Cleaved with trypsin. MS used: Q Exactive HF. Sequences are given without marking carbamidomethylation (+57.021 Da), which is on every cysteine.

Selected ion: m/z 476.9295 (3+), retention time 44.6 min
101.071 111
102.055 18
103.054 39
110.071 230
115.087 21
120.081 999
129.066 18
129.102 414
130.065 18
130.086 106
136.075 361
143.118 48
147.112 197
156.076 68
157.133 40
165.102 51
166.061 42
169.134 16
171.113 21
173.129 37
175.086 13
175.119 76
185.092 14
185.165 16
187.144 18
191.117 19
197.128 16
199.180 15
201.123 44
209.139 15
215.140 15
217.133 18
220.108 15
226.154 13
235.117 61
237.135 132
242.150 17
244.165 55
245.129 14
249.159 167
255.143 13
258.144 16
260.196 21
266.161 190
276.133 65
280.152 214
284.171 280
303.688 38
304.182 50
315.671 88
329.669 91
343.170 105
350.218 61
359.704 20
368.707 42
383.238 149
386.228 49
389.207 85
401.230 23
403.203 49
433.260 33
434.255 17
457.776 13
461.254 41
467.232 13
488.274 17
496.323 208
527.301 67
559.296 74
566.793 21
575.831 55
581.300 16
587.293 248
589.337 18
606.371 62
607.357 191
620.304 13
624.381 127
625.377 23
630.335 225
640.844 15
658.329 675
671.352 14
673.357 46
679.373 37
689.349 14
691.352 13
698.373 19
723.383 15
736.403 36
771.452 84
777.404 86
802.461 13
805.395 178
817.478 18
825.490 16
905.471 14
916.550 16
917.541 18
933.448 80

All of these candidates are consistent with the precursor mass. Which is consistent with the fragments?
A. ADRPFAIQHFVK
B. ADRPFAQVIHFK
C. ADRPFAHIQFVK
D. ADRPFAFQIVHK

Best fit: D

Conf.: 99%
Labelled peaks: y1 (147.112), y2 (284.171), y3 (383.238), y4 (496.323), y5 (624.381), y6 (771.452), y6(2+) (386.228), y11(2+) (679.373), b3 (343.170), b5 (587.293), b6 (658.329), b6(2+) (329.669), b7 (805.395), b7(2+) (403.203), b8 (933.448), b8(2+) (467.232), y1-H2O (129.102), y1-NH3 (130.086), y2-H2O (266.161), y5-NH3 (607.357), y5-NH3(2+) (304.182), a5 (559.296), a6 (630.335), a7 (777.404), internal-VH-CO (209.139), internal-PF-CO (217.133), internal-VH (237.135), internal-QI (242.150), internal-PF (245.129), internal-FQ (276.133), internal-IVH (350.218), internal-RPF (401.230), imm. Q (101.071), imm. H (110.071), imm. F (120.081)